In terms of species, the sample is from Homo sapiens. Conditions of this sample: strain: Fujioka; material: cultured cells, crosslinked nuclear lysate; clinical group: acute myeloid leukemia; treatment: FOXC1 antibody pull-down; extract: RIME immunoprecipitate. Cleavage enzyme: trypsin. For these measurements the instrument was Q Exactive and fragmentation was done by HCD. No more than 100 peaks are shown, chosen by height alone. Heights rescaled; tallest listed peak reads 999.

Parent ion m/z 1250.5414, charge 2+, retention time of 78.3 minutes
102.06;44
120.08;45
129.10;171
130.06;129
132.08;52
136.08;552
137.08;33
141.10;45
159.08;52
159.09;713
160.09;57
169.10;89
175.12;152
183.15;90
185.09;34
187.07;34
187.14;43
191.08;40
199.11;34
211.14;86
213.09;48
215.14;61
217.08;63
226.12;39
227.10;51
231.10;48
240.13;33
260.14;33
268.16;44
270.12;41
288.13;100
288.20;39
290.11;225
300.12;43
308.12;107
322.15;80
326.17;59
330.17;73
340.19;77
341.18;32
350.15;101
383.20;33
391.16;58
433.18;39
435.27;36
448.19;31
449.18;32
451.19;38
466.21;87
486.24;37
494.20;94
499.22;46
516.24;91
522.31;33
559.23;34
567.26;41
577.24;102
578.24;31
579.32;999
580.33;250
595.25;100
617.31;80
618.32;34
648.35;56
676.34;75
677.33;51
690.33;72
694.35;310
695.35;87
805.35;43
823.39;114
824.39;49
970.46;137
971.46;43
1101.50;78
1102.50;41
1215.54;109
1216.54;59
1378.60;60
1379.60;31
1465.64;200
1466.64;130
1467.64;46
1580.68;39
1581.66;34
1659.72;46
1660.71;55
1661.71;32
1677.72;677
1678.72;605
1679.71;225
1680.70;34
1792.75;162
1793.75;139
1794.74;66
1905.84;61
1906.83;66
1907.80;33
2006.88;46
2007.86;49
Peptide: GSYWTLDPDSYNMFEN[Deamidated]GSFLR (99%)
Modified residues: deamidation on N16 | Elemental formula: C113H154N26O37S | Monoisotopic mass: 2499.0689 Da | Precursor error: -0.3 ppm | Intensity explained: 83% | Cleavages seen: 18 of 20 | Observed mass: 2499.068 Da
Assignments: 102.06 = immonium E; 120.08 = immonium F; 136.08 = immonium Y; 137.08 = immonium Y isotope; 159.09 = immonium W; 160.09 = immonium W isotope; 175.12 = y1; 185.09 = internal DP-CO; 187.14 = internal TL-CO; 213.09 = internal DP; 215.14 = internal TL; 260.14 = internal WT-CO; 270.12 = internal WT-H2O; 288.13 = internal WT; 288.20 = y2; 290.11 = b3-H2O; 300.12 = internal PDS; 308.12 = b3; 322.15 = internal YW-CO; 326.17 = internal LDP; 330.17 = internal TLD; 350.15 = internal YW; 433.18 = internal YWT-H2O; 435.27 = y3; 451.19 = internal YWT; 466.21 = a4; 494.20 = b4; 516.24 = internal WTLD; 522.31 = y4; 567.26 = a5; 577.24 = b5-H2O; 578.24 = b5-H2O isotope; 579.32 = y5; 580.33 = y5 isotope; 595.25 = b5; 676.34 = y6-H2O; 677.33 = y6-NH3; 690.33 = b6-H2O; 694.35 = y6; 695.35 = y6 isotope; 805.35 = b7-H2O; 823.39 = y7; 824.39 = y7 isotope; 970.46 = y8; 971.46 = y8 isotope; 1101.50 = y9; 1102.50 = y9 isotope; 1215.54 = y10; 1216.54 = y10 isotope; 1378.60 = y11; 1379.60 = y11 isotope; 1465.64 = y12; 1466.64 = y12 isotope; 1467.64 = y12 2nd isotope; 1580.68 = y13; 1659.72 = y14-H2O; 1660.71 = y14-NH3; 1661.71 = y14-NH3 isotope; 1677.72 = y14; 1678.72 = y14 isotope; 1679.71 = y14 2nd isotope; 1792.75 = y15; 1793.75 = y15 isotope; 1794.74 = y15 2nd isotope; 1905.84 = y16; 1906.83 = y16 isotope; 2006.88 = y17